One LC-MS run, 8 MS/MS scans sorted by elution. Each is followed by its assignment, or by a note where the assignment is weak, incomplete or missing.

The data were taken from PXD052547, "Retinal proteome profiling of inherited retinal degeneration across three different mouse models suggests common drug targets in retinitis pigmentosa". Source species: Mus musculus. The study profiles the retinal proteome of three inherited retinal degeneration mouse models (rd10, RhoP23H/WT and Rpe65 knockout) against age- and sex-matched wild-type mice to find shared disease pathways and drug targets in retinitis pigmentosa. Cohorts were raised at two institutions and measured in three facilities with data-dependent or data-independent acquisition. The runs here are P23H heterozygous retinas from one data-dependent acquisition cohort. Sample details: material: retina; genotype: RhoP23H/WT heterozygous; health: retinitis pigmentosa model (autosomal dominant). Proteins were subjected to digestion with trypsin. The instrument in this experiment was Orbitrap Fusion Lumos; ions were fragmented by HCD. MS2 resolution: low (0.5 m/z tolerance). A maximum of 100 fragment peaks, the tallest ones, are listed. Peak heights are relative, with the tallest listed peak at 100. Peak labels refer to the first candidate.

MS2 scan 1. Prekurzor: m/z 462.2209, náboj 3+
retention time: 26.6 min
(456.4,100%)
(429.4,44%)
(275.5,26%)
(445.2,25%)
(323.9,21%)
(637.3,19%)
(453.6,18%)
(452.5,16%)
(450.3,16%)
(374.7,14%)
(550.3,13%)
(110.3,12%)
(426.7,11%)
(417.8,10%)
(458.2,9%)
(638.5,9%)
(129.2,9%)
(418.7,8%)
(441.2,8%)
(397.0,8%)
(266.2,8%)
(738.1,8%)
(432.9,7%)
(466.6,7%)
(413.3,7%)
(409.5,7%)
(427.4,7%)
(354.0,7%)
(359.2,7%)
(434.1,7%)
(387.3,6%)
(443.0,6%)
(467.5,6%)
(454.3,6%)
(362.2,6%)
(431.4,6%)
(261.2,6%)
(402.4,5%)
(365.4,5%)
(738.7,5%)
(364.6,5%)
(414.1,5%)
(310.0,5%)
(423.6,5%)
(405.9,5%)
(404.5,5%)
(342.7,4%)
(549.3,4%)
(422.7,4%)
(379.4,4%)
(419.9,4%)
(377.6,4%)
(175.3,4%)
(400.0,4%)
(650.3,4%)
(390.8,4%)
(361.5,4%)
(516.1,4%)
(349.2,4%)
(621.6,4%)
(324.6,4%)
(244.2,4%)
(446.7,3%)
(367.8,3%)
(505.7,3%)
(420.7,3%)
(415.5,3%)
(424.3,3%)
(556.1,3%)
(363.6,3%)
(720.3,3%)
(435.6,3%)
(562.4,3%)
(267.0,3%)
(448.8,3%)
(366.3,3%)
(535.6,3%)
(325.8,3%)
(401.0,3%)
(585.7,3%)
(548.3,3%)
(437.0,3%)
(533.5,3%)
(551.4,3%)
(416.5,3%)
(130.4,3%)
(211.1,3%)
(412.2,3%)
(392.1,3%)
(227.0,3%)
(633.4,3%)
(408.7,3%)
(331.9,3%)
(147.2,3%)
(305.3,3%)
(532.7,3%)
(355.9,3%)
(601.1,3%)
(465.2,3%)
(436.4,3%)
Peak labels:
110.3  imm(H)
266.2  b2
275.5  b5^2+ or y4^2+
323.9  b6^2+
417.8  b8^2+
445.2  y3-18
452.5  b4 or b9-18^2+
456.4  p-18^3+
549.3  b5
550.3  y4
551.4  y4 isotope
637.3  y5
638.5  y5 isotope
Peptide: HKGEPPTSSC(+57.02)QR picked at isotope +1 0.98
Monoisotopic mass: 1382.6361 Da
Organism: Mus musculus

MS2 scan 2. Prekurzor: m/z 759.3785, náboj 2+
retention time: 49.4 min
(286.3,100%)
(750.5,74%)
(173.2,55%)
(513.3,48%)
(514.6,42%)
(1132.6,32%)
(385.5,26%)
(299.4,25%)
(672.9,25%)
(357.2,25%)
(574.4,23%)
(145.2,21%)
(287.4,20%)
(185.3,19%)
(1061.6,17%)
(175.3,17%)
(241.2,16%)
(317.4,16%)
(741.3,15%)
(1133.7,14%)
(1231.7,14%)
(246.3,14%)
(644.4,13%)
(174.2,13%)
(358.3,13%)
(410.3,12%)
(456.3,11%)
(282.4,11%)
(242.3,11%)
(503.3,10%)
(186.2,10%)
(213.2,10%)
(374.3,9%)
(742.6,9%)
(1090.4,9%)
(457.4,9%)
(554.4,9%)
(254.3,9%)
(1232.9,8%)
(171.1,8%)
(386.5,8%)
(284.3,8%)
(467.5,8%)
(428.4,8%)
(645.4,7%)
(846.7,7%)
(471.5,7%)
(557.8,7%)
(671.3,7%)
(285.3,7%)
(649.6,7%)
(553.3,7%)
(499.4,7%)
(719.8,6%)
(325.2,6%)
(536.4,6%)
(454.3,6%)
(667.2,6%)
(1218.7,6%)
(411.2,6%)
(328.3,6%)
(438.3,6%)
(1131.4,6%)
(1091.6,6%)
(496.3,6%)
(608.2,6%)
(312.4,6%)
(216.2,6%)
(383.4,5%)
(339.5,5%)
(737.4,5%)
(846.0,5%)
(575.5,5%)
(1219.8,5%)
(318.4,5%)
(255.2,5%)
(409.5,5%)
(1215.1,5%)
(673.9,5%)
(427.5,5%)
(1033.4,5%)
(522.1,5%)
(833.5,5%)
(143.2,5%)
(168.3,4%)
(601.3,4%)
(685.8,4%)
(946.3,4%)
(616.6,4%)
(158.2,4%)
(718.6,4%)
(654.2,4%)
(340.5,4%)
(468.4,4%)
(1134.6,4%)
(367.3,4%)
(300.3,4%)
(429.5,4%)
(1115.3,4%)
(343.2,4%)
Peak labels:
175.3  y1
246.3  y2
282.4  b3-17
299.4  b3
357.2  y3-17
374.3  y3
409.5  b4-18
410.3  b4-17
427.5  b4
456.3  a5
503.3  y4
553.3  b6-18
554.4  b6-17
574.4  y5
575.5  y5 isotope
833.5  y7
1090.4  y10
1091.6  y10 isotope
1218.7  y11
1219.8  y11 isotope
Peptide: QGLQGSLC(+57.02)VAEQAR picked at isotope +1 0.90
Monoisotopic mass: 1515.7464 Da
Organism: Mus musculus

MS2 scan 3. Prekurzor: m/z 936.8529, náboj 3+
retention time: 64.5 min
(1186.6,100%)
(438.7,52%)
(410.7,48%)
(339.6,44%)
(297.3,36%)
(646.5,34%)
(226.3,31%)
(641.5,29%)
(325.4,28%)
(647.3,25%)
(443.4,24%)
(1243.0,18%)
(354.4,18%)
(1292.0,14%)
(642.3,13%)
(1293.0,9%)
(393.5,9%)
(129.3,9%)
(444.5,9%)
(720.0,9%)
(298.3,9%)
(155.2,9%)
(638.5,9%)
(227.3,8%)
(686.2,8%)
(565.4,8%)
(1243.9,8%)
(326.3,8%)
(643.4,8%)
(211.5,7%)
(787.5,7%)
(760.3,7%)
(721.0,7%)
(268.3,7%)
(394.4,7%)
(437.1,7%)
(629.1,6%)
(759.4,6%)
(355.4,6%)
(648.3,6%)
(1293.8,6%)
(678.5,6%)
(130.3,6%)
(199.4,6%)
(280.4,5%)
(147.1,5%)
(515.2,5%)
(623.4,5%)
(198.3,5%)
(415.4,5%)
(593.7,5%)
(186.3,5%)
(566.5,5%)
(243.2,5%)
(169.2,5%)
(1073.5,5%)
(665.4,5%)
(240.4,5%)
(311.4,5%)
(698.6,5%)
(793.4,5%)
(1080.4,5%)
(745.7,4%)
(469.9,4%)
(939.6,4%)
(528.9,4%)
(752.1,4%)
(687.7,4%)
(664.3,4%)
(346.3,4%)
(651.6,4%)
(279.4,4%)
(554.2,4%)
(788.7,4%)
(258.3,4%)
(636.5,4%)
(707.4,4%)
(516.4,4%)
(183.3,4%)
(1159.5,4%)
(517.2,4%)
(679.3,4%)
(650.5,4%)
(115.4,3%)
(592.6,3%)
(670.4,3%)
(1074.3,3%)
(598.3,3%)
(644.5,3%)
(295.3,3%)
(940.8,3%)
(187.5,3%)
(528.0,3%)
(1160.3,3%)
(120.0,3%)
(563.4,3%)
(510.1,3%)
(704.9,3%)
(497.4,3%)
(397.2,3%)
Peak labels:
129.3  y1-18
155.2  b2
198.3  a3
226.3  b3
297.3  a4
325.4  b4
346.3  y3
443.4  y4
444.5  y4 isotope
641.5  y6
642.3  y6 isotope
650.5  b13^2+
686.2  b14^2+
720.0  y13^2+
1186.6  y22^2+
1243.0  y23^2+
Peptide: GPAVLPEPLKPQ(+0.98)AAFPQQPSLPTPAQK 0.80

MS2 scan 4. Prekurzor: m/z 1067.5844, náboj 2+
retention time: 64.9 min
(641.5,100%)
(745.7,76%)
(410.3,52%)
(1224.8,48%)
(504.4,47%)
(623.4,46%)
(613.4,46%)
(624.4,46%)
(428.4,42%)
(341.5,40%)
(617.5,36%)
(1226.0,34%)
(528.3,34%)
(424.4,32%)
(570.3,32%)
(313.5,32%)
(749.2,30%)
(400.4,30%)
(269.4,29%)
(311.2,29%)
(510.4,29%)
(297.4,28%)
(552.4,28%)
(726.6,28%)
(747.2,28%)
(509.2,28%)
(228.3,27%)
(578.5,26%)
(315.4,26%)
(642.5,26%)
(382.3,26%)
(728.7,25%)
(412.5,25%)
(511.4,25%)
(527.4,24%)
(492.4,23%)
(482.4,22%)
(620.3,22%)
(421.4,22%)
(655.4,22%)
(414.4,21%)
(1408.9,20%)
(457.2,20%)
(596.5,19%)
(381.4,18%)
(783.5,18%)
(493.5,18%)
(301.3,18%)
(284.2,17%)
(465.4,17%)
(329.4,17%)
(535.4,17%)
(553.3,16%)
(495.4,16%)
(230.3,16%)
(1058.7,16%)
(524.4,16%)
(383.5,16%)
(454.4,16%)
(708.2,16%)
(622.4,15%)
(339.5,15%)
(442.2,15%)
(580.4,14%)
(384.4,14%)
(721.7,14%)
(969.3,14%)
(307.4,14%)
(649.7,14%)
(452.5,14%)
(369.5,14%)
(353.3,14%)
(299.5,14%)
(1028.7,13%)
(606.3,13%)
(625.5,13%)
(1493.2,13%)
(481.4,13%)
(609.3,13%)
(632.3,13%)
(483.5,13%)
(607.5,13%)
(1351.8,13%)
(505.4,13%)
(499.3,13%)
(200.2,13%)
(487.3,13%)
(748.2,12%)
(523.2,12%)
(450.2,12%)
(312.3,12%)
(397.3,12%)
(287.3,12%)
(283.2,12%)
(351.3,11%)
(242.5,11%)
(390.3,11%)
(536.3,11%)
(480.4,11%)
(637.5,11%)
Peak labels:
200.2  a3
228.3  b3
313.5  a4
341.5  b4
390.3  y3
414.4  a5
424.4  b5-18
442.2  b5
504.4  y4
505.4  y4 isotope
552.4  b6-18
570.3  b6
617.5  y5
623.4  b7-18
641.5  b7
642.5  b7 isotope
721.7  b8-17
745.7  y6
747.2  y14^2+
1028.7  y9
1224.8  y11
1226.0  y11 isotope
Peptide: LGGLTQAPGNPVLAVQINQDK picked at isotope +1 0.80; else LGGLTQAPGN(+0.98)PVLAVQINQDK 0.05
Organism: Mus musculus

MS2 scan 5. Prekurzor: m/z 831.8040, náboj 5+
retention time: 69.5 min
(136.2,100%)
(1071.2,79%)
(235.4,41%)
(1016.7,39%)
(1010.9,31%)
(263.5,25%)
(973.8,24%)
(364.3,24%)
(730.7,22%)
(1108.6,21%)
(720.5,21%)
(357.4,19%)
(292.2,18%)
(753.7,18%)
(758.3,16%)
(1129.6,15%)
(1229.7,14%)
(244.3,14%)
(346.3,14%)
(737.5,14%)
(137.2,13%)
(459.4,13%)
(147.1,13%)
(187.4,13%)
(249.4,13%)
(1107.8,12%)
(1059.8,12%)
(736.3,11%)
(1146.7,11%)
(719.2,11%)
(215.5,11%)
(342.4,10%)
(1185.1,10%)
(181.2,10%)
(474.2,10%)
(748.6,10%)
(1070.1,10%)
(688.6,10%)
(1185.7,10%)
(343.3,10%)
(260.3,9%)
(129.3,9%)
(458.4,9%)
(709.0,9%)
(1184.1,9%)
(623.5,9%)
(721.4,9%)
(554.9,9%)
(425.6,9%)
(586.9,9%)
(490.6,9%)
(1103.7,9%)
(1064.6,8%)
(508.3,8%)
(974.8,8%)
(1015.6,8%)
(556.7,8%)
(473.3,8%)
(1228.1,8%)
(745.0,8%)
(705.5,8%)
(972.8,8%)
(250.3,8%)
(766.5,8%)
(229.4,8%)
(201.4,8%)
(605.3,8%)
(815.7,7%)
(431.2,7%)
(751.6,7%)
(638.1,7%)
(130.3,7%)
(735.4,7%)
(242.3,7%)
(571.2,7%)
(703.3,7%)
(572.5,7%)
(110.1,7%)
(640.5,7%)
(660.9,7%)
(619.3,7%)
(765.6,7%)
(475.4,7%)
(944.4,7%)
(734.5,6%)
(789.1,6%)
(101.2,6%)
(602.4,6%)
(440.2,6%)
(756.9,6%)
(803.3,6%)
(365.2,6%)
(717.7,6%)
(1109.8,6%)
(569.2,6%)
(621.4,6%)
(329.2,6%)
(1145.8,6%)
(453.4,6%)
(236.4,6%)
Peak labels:
110.1  imm(H)
136.2  imm(Y)
147.1  y1
181.2  y3^2+
235.4  a2
242.3  y2-18
260.3  y2
346.3  b3-18
364.3  b3
365.2  b3 isotope
459.4  b4-18
508.3  y4
623.5  y5
703.3  b6-17
720.5  b6
721.4  b6 isotope
737.5  y6
745.0  y12^2+
1146.7  b19-18^2+
1185.1  y19^2+
Peptide: VYTLQDLLYQSDC(+57.02)VSLHC(+57.02)NLNEHNHHLINDFTIK picked at isotope +1 0.80; else VYTLQDLLYQ(+0.98)SDC(+57.02)VSLHC(+57.02)NLNEHNHHLINDFTIK 0.05
Organism: Mus musculus

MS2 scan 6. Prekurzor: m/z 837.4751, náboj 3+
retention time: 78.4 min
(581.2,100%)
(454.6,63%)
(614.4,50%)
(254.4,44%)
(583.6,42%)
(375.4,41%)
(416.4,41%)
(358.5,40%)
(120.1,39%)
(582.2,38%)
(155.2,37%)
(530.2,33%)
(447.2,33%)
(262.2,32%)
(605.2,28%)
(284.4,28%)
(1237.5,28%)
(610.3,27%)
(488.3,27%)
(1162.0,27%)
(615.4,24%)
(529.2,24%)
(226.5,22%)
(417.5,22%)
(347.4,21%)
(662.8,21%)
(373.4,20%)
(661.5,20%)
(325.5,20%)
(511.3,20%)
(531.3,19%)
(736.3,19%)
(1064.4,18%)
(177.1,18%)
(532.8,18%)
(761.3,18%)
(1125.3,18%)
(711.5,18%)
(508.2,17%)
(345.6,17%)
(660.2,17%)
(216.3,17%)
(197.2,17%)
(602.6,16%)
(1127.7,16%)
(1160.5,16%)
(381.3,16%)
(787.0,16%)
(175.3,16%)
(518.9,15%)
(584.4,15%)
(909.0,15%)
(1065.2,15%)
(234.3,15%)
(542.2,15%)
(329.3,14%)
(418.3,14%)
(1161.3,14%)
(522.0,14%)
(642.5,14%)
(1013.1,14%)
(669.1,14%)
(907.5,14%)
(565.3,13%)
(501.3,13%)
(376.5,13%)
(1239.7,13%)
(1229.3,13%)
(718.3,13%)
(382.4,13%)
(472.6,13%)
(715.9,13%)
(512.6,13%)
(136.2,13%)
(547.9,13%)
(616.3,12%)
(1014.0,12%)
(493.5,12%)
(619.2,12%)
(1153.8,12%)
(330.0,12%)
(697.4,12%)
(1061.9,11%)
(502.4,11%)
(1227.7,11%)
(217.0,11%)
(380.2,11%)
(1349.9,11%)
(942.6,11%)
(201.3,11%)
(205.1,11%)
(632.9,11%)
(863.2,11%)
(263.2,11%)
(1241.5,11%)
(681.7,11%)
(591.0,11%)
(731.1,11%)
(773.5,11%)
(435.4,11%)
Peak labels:
120.1  imm(F)
175.3  y1
234.3  a2
262.2  b2
347.4  a3
375.4  b3
376.5  b3 isotope
581.2  y11^2+
583.6  y5
584.4  y5 isotope
619.2  b11^2+
711.5  y13^2+
1013.1  b19^2+
1125.3  y21^2+
1162.0  y11
1349.9  b12
Peptide: TC(+57.02)LITFKPGAFIPGVPVQ(+0.98)PVVLR 0.45; else TC(+57.02)LITFKPGAFIPGVPVQPVVLR picked at isotope +1 0.10

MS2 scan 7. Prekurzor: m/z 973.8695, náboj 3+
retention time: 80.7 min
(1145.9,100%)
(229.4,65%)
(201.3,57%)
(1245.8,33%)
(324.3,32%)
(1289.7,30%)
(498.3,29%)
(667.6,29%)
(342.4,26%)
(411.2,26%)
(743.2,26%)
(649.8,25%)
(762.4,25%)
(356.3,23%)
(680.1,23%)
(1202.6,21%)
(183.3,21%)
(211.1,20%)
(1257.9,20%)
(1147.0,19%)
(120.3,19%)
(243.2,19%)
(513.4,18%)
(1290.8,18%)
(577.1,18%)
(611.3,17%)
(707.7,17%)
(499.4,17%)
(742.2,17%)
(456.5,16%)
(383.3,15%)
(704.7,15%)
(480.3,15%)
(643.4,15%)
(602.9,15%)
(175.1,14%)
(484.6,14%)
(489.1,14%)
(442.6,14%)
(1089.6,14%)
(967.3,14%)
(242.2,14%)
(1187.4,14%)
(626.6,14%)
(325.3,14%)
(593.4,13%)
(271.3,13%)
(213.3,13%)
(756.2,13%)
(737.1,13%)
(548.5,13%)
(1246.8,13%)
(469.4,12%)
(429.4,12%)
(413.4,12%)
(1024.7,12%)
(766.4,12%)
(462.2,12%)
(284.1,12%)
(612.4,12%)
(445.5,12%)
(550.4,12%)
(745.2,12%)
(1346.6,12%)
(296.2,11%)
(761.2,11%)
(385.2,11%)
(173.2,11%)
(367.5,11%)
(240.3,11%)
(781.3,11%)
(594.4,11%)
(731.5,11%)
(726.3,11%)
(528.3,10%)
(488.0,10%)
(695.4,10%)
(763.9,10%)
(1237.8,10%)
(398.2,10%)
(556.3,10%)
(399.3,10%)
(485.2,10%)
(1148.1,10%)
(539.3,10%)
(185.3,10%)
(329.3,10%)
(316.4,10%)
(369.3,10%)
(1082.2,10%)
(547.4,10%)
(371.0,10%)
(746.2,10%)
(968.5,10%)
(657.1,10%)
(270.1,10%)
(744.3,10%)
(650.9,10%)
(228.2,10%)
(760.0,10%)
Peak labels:
175.1  y1
201.3  a2
211.1  b2-18
229.4  b2
324.3  b3-18
411.2  b4-18
429.4  b4
462.2  y4
498.3  b5-18
611.3  b6-18
707.7  y13^2+
743.2  y14^2+ or b7
1145.9  y21^2+
1202.6  y22^2+
1245.8  y23^2+
1289.7  y24^2+
1346.6  y25^2+
Peptide: EVLSSINQLQPLIATHADLLLTSASQ(+0.98)R 0.30; else EVLSSINQLQPLIATHADLLLTSASQR picked at isotope +1 0.30; else EVLSSIN(+0.98)QLQPLIATHADLLLTSASQR 0.15; else EVLSSINQLQ(+0.98)PLIATHADLLLTSASQR 0.10
Organism: Mus musculus

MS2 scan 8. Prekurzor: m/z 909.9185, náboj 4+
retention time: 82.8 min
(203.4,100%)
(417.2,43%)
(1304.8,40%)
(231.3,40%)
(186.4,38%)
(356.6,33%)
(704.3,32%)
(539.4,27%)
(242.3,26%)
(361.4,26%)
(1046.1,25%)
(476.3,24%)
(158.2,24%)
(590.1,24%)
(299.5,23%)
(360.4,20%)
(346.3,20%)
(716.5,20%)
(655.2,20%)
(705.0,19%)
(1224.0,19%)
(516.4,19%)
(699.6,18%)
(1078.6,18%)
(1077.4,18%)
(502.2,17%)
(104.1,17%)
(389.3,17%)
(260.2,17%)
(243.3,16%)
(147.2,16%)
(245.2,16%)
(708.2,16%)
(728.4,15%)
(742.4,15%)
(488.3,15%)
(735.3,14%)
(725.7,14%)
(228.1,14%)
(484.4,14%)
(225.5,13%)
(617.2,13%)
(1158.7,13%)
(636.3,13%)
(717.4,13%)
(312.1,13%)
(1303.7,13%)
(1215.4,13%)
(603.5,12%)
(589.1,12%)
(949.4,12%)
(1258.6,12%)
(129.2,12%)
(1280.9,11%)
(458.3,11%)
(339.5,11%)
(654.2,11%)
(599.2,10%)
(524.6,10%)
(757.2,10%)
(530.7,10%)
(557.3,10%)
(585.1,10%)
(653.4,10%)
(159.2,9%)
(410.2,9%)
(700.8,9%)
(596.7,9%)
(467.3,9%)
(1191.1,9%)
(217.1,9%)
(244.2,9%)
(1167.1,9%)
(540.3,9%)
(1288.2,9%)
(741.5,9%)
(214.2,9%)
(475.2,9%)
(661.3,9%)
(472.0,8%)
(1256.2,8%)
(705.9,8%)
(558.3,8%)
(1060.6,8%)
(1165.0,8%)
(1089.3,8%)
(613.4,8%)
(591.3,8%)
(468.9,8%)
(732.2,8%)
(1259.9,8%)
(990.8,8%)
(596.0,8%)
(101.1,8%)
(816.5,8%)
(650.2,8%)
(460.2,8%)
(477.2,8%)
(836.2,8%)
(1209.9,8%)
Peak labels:
147.2  y1
203.4  a2
231.3  b2
260.2  y2
346.3  b3
361.4  y3
417.2  b7^2+
475.2  b4
476.3  y4
477.2  y4 isotope
539.4  y9^2+
589.1  y5
590.1  b5
596.0  y10^2+
704.3  y6
949.4  y8
1046.1  b18^2+
1077.4  y9
1224.0  b21^2+
Peptide: MVDEDQDEEEEKDSILGQLQN(+0.98)LQNMDLDTIK 0.30; else MVDEDQDEEEEKDSILGQLQ(+0.98)NLQNMDLDTIK 0.20; else MVDEDQDEEEEKDSILGQLQNLQNMDLDTIK picked at isotope +1 0.20; else MVDEDQDEEEEKDSILGQ(+0.98)LQNLQNMDLDTIK 0.10